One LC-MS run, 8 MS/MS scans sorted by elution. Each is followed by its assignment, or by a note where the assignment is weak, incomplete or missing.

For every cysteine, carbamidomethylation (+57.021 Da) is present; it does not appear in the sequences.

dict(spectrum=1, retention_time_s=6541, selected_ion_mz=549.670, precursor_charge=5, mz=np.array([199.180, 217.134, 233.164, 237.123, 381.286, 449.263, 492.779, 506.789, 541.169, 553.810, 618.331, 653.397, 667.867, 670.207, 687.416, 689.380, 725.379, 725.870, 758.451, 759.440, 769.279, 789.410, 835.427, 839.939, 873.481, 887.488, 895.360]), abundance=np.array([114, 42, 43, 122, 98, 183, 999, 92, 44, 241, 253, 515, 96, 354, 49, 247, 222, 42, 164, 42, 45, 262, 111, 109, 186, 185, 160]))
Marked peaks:
553.810 y11^2+
618.331 y12^2+ +E
667.867 y13^2+ +V
725.379 y14^2+ +D
789.410 y16^2+ +GA
839.939 y17^2+ +T
233.164 a2
Candidates, best first:
#1 IFSEQGSWMTGADVEGGNKGHRPGVK [tentative, 60%]
#2 none of these [tentative, 40%]

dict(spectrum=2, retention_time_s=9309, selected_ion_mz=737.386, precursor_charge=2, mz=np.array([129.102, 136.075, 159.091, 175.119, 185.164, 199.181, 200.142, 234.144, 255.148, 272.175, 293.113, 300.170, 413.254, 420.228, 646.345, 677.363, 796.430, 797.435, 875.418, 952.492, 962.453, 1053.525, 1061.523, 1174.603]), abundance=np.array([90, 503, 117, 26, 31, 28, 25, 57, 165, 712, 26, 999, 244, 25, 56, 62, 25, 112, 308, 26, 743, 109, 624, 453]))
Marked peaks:
175.119 y1 +R
646.345 y5
875.418 y8 +GGD
962.453 y9 +S
1061.523 y10 +V
1174.603 y11 +I
300.170 b2 +WL
413.254 b3 +I
272.175 a2
159.091 W immonium
Candidates, best first:
#1 WLIVSGGDQTELR [confident, 99%]
Bond coverage: 6 of 12 | Protein match: phosphoglycolate phosphatase (PP_1789, Q88LY7) | Position in protein: 117-129 | Organism: Pseudomonas putida | Residues the ladder does not order: W1-L2, G6-D8, Q9-L12

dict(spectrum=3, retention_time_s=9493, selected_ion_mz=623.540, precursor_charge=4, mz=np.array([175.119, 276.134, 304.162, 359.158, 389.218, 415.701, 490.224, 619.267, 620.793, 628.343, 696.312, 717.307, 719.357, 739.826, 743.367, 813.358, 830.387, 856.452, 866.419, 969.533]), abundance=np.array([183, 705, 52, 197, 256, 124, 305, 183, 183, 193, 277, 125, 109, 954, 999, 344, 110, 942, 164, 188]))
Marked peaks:
175.119 y1 +R
304.162 y2 +E
490.224 y4 +GE
619.267 y5 +E
696.312 y12^2+
739.826 y13^2+ +S
813.358 y14^2+ +F
719.357 b6
866.419 b7 +F
Candidates, best first:
#1 YAHVTFFFSGGREEPFEGEER [fairly confident, 90%]
Bond coverage: 8 of 20 | Protein match: 2,3-bisphosphoglycerate-independent phosphoglycerate mutase (gpmI, Q88CX4) | Position in protein: 334-354 | Organism: Pseudomonas putida | Residues the ladder does not order: Y1-F6, G10-F16, G18-E19

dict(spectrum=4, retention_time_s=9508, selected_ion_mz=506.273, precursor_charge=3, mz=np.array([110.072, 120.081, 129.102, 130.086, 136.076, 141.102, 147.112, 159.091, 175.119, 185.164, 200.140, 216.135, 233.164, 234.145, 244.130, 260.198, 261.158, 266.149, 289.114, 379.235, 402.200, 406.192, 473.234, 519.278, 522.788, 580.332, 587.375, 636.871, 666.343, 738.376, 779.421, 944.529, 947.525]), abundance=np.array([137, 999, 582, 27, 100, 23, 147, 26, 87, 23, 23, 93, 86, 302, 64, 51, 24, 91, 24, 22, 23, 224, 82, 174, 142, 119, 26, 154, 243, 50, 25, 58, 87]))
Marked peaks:
147.112 y1 +K
234.145 y2 +S
406.192 y4 +GD
519.278 y5 +I
666.343 y6 +F
779.421 y7 +L
947.525 y9 +PA
522.788 y10^2+ +P
289.114 b3 +SSN
402.200 b4 +I
473.234 b5 +A
738.376 b8 +PPA
129.102 y1-H2O
130.086 y1-NH3
216.135 y2-H2O
233.164 internal LF-CO
261.158 internal LF
266.149 internal APP
379.235 internal IAPP
120.081 F immonium
Candidates, best first:
#1 SSNIAPPALFIGDSK [confident, 99%]
Bond coverage: 10 of 14 | Protein match: phosphoglycolate phosphatase (PP_1789, Q88LY7) | Position in protein: 162-176 | Organism: Pseudomonas putida | Residues the ladder does not order: S1-N3, P7-A8, G12-D13

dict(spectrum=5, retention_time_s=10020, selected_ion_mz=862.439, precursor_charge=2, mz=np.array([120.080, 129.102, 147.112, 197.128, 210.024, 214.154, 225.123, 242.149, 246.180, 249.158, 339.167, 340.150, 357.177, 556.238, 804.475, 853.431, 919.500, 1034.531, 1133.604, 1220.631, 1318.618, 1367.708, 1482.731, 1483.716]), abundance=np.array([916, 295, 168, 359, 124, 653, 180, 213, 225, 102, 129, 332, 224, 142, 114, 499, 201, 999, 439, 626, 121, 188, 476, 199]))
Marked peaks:
147.112 y1 +K
246.180 y2 +V
804.475 y8
919.500 y9 +D
1034.531 y10 +D
1133.604 y11 +V
1220.631 y12 +S
1367.708 y13 +F
1482.731 y14 +D
242.149 b2 +QL
357.177 b3 +D
129.102 y1-H2O
225.123 b2-NH3
339.167 b3-H2O
340.150 b3-NH3
214.154 a2
853.431 p-H2O^2+
120.080 F immonium
Candidates, best first:
#1 QLDFSVDDSTGTLVVK [confident, 99%]
Bond coverage: 9 of 15 | Protein match: Flagellin FlaG (PP_4377, Q88ES6) | Position in protein: 62-77 | Organism: Pseudomonas putida | Residues the ladder does not order: Q1-L2, S9-V14

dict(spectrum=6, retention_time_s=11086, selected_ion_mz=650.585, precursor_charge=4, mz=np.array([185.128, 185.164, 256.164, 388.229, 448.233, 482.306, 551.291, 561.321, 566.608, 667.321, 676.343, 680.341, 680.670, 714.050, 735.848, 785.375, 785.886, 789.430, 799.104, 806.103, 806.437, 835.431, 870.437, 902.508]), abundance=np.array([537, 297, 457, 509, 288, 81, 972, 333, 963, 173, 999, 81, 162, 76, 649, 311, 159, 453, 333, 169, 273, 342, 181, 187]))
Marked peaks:
448.233 y4
561.321 y5 +L
676.343 y6 +D
789.430 y7 +L
902.508 y8 +L
667.321 b11^2+
735.848 b12^2+ +H
785.375 b13^2+ +V
566.608 b14^3+ +Q
680.341 b17^3+ +LLD
185.128 internal LA
680.670 b17^3+ isotope
Candidates, best first:
#1 RMEGVFDVQRDHVQLLDLAMAR [fairly confident, 90%]
Bond coverage: 8 of 21 | Protein match: Ribosomal RNA large subunit methyltransferase K/L (rlmL, Q88L39) | Position in protein: 654-675 | Organism: Pseudomonas putida | Residues the ladder does not order: R1-D11, A19-R22

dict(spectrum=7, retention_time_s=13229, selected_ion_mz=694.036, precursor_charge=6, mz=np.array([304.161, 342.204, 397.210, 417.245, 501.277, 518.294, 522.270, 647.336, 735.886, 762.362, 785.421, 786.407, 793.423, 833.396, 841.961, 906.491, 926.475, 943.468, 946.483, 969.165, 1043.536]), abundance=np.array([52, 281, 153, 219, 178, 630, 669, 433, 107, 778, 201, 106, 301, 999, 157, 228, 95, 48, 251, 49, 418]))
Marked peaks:
304.161 y2 +ER
417.245 y3 +L
518.294 y4 +T
647.336 y5 +E
762.362 y6 +D
833.396 y7 +A
946.483 y8 +L
1043.536 y9 +P
522.270 y9^2+
342.204 b3 +VLE
397.210 internal PLAD
Candidates, best first:
#1 VLELANDKFQLGFSLAHDVIGGAAIDKHGVPLADETLER [tentative, 60%]
#2 none of these [tentative, 40%]

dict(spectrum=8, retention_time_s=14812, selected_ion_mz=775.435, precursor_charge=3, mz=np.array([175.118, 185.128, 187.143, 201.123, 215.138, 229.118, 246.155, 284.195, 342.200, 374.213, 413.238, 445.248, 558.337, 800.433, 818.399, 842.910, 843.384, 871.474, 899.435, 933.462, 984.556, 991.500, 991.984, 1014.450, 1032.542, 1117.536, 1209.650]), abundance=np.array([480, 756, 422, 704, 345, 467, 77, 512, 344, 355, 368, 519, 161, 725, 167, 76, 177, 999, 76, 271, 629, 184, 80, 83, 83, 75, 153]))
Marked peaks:
175.118 y1 +R
374.213 y3 +AQ
445.248 y4 +A
558.337 y5 +L
800.433 y7 +NQ
871.474 y8 +A
984.556 y9 +L
185.128 b2 +LA
284.195 b3 +V
1209.650 b14-H2O
187.143 internal TI-CO
201.123 internal SL
215.138 internal TI
Candidates, best first:
#1 LAVVGDSVGGSLATILANQLAAQR [fairly confident, 90%]
Bond coverage: 9 of 23 | Residues the ladder does not order: L1-A2, V4-I15, N18-Q19, A22-Q23

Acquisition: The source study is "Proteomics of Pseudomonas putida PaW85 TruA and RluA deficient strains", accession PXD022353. Material from Pseudomonas putida KT2440 was analysed. Recorded for this sample: strain: PaW85 (KT2440 isogenic); material: whole cells; genotype: wild type; medium: M9 glucose + casamino acids; time: mid-log phase. Peptides were produced with trypsin as the protease. MS instrument: LTQ Orbitrap XL.